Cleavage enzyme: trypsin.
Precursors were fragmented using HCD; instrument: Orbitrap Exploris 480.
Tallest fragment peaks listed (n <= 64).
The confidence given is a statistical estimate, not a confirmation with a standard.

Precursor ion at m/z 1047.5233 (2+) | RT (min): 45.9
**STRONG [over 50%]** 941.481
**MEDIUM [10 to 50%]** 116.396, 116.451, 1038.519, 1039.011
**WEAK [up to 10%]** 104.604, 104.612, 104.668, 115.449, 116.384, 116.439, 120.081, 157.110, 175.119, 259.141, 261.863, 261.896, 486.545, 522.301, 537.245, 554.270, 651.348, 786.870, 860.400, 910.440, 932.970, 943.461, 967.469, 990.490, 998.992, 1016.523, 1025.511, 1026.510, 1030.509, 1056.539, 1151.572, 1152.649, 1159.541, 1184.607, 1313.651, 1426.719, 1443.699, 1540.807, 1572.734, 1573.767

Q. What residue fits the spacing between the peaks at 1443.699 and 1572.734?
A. A difference of 129.035 is observed; it matches glutamate (E), residue mass 129.043.

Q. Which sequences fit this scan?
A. PDANRNLEQLYEEFVTR, near certain

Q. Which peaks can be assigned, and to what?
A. 120.081 is imm(F), 157.110 is y1-18, 175.119 is y1, 259.141 is y2-17, 522.301 is y4, 537.245 is b5-17, 554.270 is b5, 651.348 is y5, 786.870 is b13^2, 860.400 is b14^2, 910.440 is b8, 932.970 is y15-17^2, 941.481 is y15^2, 943.461 is y7, 990.490 is y16-17^2, 998.992 is y16^2, 1038.519 is parent-18^2, 1039.011 is parent-17^2, 1056.539 is y8, 1151.572 is b10, 1184.607 is y9, 1313.651 is y10, 1426.719 is y11, 1443.699 is b12, 1572.734 is b13

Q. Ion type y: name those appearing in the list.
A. y1, y4, y5, y7, y8, y9, y10, y11, y15 and y16.